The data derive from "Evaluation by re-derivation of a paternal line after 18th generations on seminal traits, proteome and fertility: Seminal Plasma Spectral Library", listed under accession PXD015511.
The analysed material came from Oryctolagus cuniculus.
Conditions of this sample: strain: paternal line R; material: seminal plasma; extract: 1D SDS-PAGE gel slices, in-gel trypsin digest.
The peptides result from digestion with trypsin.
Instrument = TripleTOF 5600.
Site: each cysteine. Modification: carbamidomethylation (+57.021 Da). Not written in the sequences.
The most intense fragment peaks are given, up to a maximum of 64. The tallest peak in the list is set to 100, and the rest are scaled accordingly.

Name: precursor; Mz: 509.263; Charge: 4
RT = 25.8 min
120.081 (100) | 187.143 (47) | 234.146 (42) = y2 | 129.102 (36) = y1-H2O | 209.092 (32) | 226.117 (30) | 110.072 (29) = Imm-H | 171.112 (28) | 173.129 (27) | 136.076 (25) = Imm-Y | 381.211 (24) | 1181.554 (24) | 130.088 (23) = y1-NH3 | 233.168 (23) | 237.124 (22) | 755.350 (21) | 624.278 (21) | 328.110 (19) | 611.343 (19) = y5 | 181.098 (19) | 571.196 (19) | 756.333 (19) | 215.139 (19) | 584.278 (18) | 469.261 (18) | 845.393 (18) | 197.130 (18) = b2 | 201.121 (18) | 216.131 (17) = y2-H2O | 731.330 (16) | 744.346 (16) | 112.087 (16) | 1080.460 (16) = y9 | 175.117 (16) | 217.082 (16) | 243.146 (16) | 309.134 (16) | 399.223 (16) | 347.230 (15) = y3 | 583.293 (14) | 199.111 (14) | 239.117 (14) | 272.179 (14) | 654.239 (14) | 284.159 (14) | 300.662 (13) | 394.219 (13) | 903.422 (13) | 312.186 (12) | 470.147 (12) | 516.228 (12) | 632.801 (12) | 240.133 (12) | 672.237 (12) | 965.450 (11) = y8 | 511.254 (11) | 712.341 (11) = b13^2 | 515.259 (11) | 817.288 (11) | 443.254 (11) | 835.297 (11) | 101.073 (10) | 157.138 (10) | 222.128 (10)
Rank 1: VPTISINKTDGCHTYLSK (0.90)
Modified residues: only the fixed ones | Share of listed intensity explained: 21% | Cleavages seen: 6 of 17 | Species: Oryctolagus cuniculus | Measured neutral mass: 2033.023 Da | Stretches of unproven order: V1-P2, T3-T9, G11-H13, T14-Y15, S17-K18